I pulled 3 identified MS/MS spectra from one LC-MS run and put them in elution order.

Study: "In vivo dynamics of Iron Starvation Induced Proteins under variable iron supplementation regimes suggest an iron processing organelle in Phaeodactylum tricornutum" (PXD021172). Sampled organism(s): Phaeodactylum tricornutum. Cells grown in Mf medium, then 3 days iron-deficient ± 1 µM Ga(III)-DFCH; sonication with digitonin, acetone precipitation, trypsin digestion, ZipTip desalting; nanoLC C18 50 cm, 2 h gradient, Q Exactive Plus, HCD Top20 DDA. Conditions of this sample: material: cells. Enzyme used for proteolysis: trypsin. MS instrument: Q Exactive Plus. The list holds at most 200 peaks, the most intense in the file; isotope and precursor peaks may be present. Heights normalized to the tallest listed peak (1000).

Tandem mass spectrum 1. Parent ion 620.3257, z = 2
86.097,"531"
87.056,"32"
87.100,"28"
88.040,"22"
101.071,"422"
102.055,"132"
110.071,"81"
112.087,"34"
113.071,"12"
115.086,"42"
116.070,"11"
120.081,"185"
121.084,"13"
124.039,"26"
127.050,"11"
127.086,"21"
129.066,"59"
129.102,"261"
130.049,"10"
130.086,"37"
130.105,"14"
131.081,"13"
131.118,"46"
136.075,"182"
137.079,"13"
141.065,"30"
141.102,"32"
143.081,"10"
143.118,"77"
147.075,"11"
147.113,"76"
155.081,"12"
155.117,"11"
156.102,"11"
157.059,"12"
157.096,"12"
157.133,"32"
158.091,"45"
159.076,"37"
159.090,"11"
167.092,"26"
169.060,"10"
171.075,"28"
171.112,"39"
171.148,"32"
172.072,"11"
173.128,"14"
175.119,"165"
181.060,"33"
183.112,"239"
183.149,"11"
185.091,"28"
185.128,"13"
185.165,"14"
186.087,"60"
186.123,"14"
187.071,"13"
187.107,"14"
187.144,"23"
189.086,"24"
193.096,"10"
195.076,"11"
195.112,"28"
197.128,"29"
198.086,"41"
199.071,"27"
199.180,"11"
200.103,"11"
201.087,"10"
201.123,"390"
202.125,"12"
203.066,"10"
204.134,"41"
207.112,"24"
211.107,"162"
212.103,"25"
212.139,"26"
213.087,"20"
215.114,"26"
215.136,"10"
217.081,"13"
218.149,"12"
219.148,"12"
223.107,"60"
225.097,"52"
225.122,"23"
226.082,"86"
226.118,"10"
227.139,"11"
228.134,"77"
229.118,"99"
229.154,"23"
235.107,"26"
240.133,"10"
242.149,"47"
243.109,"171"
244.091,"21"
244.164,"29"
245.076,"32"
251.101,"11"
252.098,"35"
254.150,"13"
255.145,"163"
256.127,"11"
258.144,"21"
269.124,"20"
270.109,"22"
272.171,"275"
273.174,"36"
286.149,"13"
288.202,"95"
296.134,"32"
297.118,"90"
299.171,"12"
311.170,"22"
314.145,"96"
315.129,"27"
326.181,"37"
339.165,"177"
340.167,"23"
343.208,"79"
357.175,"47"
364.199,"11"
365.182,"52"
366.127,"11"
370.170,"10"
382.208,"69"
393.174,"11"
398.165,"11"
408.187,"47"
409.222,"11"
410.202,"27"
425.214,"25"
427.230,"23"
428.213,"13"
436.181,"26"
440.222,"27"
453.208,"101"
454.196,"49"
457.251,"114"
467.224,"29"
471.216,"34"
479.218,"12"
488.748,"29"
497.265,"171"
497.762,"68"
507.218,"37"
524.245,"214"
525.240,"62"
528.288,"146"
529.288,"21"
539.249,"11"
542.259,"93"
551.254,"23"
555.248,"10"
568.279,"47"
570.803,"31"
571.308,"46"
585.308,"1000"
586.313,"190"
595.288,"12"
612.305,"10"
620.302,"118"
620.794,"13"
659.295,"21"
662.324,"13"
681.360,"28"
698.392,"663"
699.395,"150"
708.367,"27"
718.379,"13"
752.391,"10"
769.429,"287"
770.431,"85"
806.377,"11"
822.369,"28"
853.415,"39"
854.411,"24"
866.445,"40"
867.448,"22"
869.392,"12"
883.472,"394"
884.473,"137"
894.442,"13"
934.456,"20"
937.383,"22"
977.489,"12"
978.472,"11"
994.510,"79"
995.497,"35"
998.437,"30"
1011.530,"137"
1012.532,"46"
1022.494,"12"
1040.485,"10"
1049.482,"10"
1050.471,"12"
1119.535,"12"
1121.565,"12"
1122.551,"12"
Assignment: EVQNALGANAPR, 0.99
Modifications: none; Calculated mass: 1238.6367 Da; Bond coverage: 10 of 11; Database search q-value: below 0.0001; Taxon: Phaeodactylum tricornutum
Labelled peaks: 86.097 immonium L/I, 87.056 immonium N, 87.100 immonium L/I iso1, 101.071 immonium Q, 102.055 a1, 112.087 immonium R-NH3, 129.066 internal GA, 143.118 internal LG-CO, 157.133 internal AL-CO, 158.091 y1-NH3, 171.112 internal LG, 175.119 y1, 185.128 internal AL, 186.087 internal NA, 201.123 a2, 202.125 a2 iso1, 211.107 b2-H2O, 215.114 internal QN-CO, 228.134 internal VQ, 229.118 b2, 242.149 internal ALG, 243.109 internal QN, 255.145 y2-NH3, 272.171 y2, 273.174 y2 iso1, 299.171 internal NAL, 314.145 internal QNA, 326.181 y3-NH3, 339.165 b3-H2O, 340.167 b3-H2O iso1, 343.208 y3, 357.175 b3, 427.230 internal QNAL, 440.222 y4-NH3, 453.208 b4-H2O, 454.196 b4-NH3, 457.251 y4, 471.216 b4, 524.245 b5-H2O, 528.288 y5, 529.288 y5 iso1, 542.259 b5, 568.279 y6-NH3, 585.308 y6, 586.313 y6 iso1, 681.360 y7-NH3, 698.392 y7, 699.395 y7 iso1, 769.429 y8, 770.431 y8 iso1, 866.445 y9-NH3, 867.448 y9-NH3 iso1, 883.472 y9, 884.473 y9 iso1, 994.510 y10-NH3, 1011.530 y10, 1012.532 y10 iso1

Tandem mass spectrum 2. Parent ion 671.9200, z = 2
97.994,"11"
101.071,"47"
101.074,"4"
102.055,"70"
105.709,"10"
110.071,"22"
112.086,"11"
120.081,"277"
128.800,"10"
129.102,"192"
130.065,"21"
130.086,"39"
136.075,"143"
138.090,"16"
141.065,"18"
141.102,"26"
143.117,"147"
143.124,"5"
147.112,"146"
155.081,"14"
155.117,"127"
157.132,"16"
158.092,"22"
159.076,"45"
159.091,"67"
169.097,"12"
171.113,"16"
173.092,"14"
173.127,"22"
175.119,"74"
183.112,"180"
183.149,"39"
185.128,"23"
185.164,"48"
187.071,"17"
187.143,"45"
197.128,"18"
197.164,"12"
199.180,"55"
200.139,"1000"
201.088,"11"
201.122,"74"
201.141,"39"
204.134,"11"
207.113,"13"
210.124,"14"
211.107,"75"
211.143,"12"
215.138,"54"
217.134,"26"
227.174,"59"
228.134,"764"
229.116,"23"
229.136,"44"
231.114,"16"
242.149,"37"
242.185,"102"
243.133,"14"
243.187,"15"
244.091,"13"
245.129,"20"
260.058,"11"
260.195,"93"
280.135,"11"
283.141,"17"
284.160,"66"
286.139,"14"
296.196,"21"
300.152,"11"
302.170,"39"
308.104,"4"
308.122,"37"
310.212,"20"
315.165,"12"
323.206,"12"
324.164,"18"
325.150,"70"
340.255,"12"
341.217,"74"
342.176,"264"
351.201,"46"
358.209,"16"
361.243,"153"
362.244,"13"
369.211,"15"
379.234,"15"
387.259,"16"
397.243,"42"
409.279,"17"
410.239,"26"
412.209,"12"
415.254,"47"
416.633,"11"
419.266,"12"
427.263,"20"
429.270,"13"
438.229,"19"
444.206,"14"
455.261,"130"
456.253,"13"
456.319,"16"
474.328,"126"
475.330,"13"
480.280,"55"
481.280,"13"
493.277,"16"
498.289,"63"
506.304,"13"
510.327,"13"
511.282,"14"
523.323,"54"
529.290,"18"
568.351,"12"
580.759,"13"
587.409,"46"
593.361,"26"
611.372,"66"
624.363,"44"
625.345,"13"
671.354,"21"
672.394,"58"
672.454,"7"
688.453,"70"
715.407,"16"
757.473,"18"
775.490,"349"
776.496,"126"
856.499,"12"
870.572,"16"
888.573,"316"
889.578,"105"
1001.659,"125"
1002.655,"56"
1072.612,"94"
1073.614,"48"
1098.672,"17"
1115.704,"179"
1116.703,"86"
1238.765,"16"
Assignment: NLNLISTILTLK, 0.99
Modifications: none; Calculated mass: 1341.8232 Da; Bond coverage: 10 of 11; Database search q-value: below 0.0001; Taxon: Phaeodactylum tricornutum
Labelled peaks: 129.102 y1-H2O, 130.086 y1-NH3, 147.112 y1, 173.127 internal IS-CO, 183.112 internal IS-H2O, 187.143 internal TI-CO, 197.128 internal TI-H2O, 199.180 internal LI-CO, 200.139 a2, 201.122 internal IS, 201.141 a2 iso1, 210.124 b2-H2O, 211.107 b2-NH3, 215.138 internal TI, 227.174 internal LI, 228.134 b2, 229.136 b2 iso1, 242.185 y2-H2O, 243.187 y2-H2O iso1, 260.195 y2, 284.160 internal IST-H2O, 302.170 internal IST, 324.164 b3-H2O, 325.150 b3-NH3, 341.217 internal LNL, 342.176 b3, 361.243 y3, 362.244 y3 iso1, 415.254 internal LIST, 427.263 a4, 429.270 internal TILT, 438.229 b4-NH3, 455.261 b4, 456.319 y4-H2O, 474.328 y4, 475.330 y4 iso1, 587.409 y5, 688.453 y6, 757.473 y7-H2O, 775.490 y7, 776.496 y7 iso1, 888.573 y8, 889.578 y8 iso1, 1001.659 y9, 1002.655 y9 iso1, 1098.672 y10-NH3, 1115.704 y10, 1116.703 y10 iso1

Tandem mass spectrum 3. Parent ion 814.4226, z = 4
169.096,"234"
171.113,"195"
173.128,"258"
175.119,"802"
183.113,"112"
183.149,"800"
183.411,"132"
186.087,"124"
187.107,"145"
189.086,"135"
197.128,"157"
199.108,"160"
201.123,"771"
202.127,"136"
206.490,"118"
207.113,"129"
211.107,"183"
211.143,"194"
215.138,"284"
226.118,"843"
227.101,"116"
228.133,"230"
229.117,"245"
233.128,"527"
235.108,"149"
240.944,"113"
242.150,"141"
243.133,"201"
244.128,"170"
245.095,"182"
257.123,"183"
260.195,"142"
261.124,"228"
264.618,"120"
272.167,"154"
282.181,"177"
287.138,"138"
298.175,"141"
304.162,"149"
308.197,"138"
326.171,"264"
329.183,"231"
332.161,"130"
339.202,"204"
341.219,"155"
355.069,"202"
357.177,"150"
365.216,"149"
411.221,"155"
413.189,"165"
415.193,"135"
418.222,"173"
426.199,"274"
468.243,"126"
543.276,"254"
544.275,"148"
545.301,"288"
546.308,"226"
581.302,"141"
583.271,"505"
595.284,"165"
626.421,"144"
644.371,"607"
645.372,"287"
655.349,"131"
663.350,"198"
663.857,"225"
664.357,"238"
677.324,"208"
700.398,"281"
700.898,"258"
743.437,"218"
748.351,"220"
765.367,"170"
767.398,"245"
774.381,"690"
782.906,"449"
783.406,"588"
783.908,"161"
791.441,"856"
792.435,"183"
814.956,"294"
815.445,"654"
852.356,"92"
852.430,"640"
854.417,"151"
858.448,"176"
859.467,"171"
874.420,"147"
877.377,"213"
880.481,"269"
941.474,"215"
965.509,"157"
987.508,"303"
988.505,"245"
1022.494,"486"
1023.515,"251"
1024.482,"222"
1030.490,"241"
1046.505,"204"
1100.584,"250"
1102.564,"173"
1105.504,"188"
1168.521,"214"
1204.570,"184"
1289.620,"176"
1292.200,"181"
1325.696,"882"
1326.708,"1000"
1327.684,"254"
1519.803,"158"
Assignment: VTGADVPM[Oxidation]PYATVLENAALPQLEDVVAAVER, 0.90
Modifications: oxidation on M8; Calculated mass: 3253.6540 Da; Bond coverage: 11 of 30; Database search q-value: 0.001; Taxon: Phaeodactylum tricornutum
Labelled peaks: 173.128 a2, 175.119 y1, 183.113 b2-H2O, 201.123 b2, 202.127 b2 iso1, 242.150 internal VAA, 257.123 internal NAA, 282.181 internal ALP, 287.138 y2-NH3, 304.162 y2, 329.183 b4, 332.161 internal PYA, 339.202 internal LPQ, 341.219 internal VVAA, 357.177 internal LEN, 426.199 b5-H2O, 468.243 internal PQLE, 543.276 b6, 544.275 b6 iso1, 545.301 y5, 583.271 internal PQLED, 644.371 y6, 645.372 y6 iso1, 663.350 y12^2, 663.857 y12^2 iso1, 664.357 y12^2 iso2, 743.437 y7, 987.508 y9, 988.505 y9 iso1, 1100.584 y10, 1325.696 y12, 1326.708 y12 iso1